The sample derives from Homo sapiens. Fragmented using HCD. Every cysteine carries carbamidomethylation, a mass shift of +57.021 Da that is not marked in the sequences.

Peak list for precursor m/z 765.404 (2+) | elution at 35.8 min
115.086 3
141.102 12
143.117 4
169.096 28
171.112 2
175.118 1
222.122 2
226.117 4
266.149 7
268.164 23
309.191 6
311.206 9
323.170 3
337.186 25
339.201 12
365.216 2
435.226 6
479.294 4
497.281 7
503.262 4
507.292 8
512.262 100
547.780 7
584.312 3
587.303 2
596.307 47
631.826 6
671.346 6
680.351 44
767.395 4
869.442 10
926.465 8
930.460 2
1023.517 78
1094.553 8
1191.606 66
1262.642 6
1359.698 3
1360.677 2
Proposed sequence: GLPAPAPGPTSSPGPAR
Confidence: 99%
Modified residues: none | Calculated mass: 1528.7998 Da | Share of listed intensity explained: 96% | Organism: Homo sapiens | Neutral mass: 1528.793 Da | Residues the ladder does not order: G1-L2, P9-T10, P13-A16
Peak identities: 141.10 (internal PA-CO), 143.12 (a2), 169.10 (internal PA), 171.11 (b2), 175.12 (y1), 226.12 (internal APG), 266.15 (internal PAP), 268.16 (b3), 311.21 (a4), 323.17 (internal PAPG), 337.19 (internal PAPA), 339.20 (b4), 435.23 (y9++), 479.29 (a6), 497.28 (y5), 503.26 (y11-H2O++), 507.29 (b6), 512.26 (y11++), 547.78 (y12++), 584.31 (y6), 587.30 (y13-H2O++), 596.31 (y13++), 631.83 (y14++), 671.35 (y7), 680.35 (y15++), 869.44 (y9), 926.47 (y10), 1023.52 (y11), 1094.55 (y12), 1191.61 (y13), 1262.64 (y14), 1359.70 (y15)